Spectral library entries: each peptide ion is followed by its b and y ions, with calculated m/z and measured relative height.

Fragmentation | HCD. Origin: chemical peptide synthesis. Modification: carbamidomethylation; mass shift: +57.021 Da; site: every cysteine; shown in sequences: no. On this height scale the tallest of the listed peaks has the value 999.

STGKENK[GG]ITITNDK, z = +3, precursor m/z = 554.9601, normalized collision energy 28
147.113	30	y1
189.087	230	b2
262.140	30	y2
346.185	30	y6(2+)
374.203	10	b4
376.183	60	y3
402.727	20	y7(2+)
430.217	200	b7(2+)
477.230	280	y4
486.759	190	b8(2+)
503.246	30	b5
523.796	50	y8(2+)
537.283	130	b9(2+)
580.817	10	y9(2+)
590.314	260	y5
593.825	30	b10(2+)
617.289	60	b6
644.349	10	b11(2+)
645.338	10	y10(2+)
691.362	999	y6
709.386	50	y11(2+)
737.897	689	y12(2+)
788.420	70	y13(2+)
804.446	160	y7
859.427	70	b7
972.511	30	b8

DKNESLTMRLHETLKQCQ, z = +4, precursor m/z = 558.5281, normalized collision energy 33
147.076	280	y1
244.129	999	b2
287.627	10	b5(2+)
307.107	90	y2
358.172	30	b3
389.200	20	y6(2+)
435.166	30	y3
442.559	30	b11(3+)
485.573	60	b12(3+)
487.215	20	b4
515.594	20	y12(3+)
519.256	40	b13(3+)
522.251	20	y8(2+)
538.264	20	b9(2+)
563.261	80	y4
574.247	30	b5
582.299	20	y14(3+)
594.806	30	b10(2+)
599.649	10	b15(3+)
625.313	20	y15(3+)
642.335	30	b16(3+)
656.843	10	y10(2+)
663.335	120	b11(2+)
676.345	50	y5
687.331	10	b6
695.679	20	b17(3+)
722.363	30	y11(2+)
727.856	30	b12(2+)
772.887	70	y12(2+)
777.392	50	y6
778.380	40	b13(2+)
829.429	20	y13(2+)
834.922	20	b14(2+)
872.945	30	y14(2+)
906.435	20	y7

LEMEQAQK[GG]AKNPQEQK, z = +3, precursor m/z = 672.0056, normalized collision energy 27
147.113	20	y1
243.134	340	b2
275.171	40	y2
374.174	30	b3
436.235	20	y7(2+)
503.217	20	b4
592.823	60	y9(2+)
629.325	90	y5
656.852	40	y10(2+)
692.371	190	y11(2+)
693.346	40	b11(2+)
743.368	60	y6
756.400	190	y12(2+)
820.921	350	y13(2+)
886.441	999	y14(2+)
934.452	40	b15(2+)
950.963	270	y15(2+)
1143.546	40	b9